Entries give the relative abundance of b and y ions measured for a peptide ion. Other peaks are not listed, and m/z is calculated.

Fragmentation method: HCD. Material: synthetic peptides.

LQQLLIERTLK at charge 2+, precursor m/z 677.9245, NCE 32
147.113 18 y1
242.150 100 b2
260.197 6 y2
361.245 4 y3
370.208 64 b3
436.782 3 y7++
483.293 22 b4
493.324 2 y8++
497.806 2 b8++
517.346 21 y4
557.353 24 y9++
596.377 9 b5
621.382 20 y10++
646.388 37 y5
709.461 2 b6
759.472 61 y6
838.503 1 b7
872.556 80 y7
985.640 62 y8
994.604 3 b8
1095.652 13 b9
1113.699 80 y9
1208.736 9 b10
1241.758 2 y10

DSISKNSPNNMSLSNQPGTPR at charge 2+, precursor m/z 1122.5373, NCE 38
175.119 23 y1
203.066 18 b2
272.172 44 y2
316.150 17 b3
373.219 6 y3
403.182 20 b4
430.241 6 y4
527.294 100 y5
645.320 19 b6
655.352 14 y6
732.352 14 b7
769.395 19 y7
856.427 33 y8
857.402 5 y16++
921.450 5 y17++
969.511 21 y9
1056.543 43 y10
1187.584 24 y11
1301.627 9 y12
1512.722 21 y14
1599.754 6 y15

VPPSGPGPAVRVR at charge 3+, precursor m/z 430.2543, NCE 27
175.119 2 y1
197.128 8 b2
426.264 2 y8++
454.775 4 y9++
498.291 10 y10++
546.817 100 y11++
595.344 6 y12++

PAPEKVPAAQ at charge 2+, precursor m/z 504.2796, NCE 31
147.076 24 y1
169.097 52 b2
218.114 11 y2
311.682 2 b6++
386.203 46 y4
420.235 100 y8++
431.245 2 b9++
455.753 4 y9++
485.272 5 y5
523.287 2 b5
613.367 5 y6
622.356 10 b6
742.409 6 y7
790.446 2 b8
839.462 57 y8
861.483 5 b9
910.499 7 y9

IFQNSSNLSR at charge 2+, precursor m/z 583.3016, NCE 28
175.119 6 y1
261.160 43 b2
262.151 19 y2
375.235 9 y3
389.218 17 b3
453.225 34 y8++
489.278 11 y4
503.261 4 b4
526.760 35 y9++
576.310 26 y5
590.293 2 b5
663.342 38 y6
777.385 97 y7
904.452 1 b8
905.444 100 y8
1052.512 18 y9

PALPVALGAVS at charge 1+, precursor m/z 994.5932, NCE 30
169.097 38 b2
282.181 72 b3
379.234 32 b4
478.302 47 b5
549.340 100 b6
662.424 31 b7
713.419 33 y8
719.445 29 b8
790.482 52 b9

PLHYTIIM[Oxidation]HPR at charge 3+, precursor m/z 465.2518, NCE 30
175.119 50 y1
205.119 16 y3++
211.144 30 b2
272.172 100 y2
278.637 17 y4++
306.661 27 b5++
335.179 19 y5++
348.203 34 b3
363.203 13 b6++
391.721 6 y6++
409.231 89 y3
419.745 4 b7++
493.262 14 b8++
511.266 20 b4
523.776 21 y8++
556.266 76 y4
592.306 49 y9++
612.314 45 b5
669.350 69 y5
725.398 49 b6
782.434 28 y6
838.482 13 b7
883.482 36 y7
1046.545 23 y8

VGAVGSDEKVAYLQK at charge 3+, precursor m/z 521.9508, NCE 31
147.113 22 y1
157.097 27 b2
228.134 24 b3
275.171 8 y2
327.203 2 b4
388.255 6 y3
425.263 1 y7++
489.785 4 y8++
547.298 2 y9++
551.319 7 y4
590.814 6 y10++
619.325 54 y11++
622.356 11 y5
668.859 34 y12++
704.378 32 y13++
721.424 8 y6
732.888 100 y14++
843.421 2 b9
849.519 4 y7
978.562 2 y8
1093.589 1 y9
1237.642 6 y11

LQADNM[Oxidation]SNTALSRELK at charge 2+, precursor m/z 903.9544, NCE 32
147.113 22 y1
242.150 100 b2
260.197 22 y2
313.187 19 b3
428.214 8 b4
542.257 3 b5
545.341 14 y4
632.373 50 y5
690.351 25 y12++
745.457 33 y6
747.865 11 y13++
774.360 11 b14++
783.383 31 y14++
816.494 31 y7
830.902 3 b15++
847.412 11 y15++
917.541 28 y8
1031.584 31 y9
1118.616 61 y10
1265.652 11 y11
1379.695 14 y12
1494.722 14 y13
1547.712 8 b14
1565.759 22 y14

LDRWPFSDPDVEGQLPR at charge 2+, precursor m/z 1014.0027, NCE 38
175.119 8 y1
229.118 7 b2
272.172 16 y2
385.219 33 b3
513.314 1 y4
570.336 29 y5
615.283 4 b10++
699.378 4 y6
728.857 1 y13++
798.447 46 y7
815.420 3 b6
899.947 12 y15++
902.452 2 b7
913.474 3 y8
957.461 1 y16++
1010.527 100 y9
1017.479 70 b8
1125.553 3 y10
1212.585 3 y11
1229.559 13 b10
1328.627 1 b11
1359.654 3 y12
1456.707 10 y13
1642.786 4 y14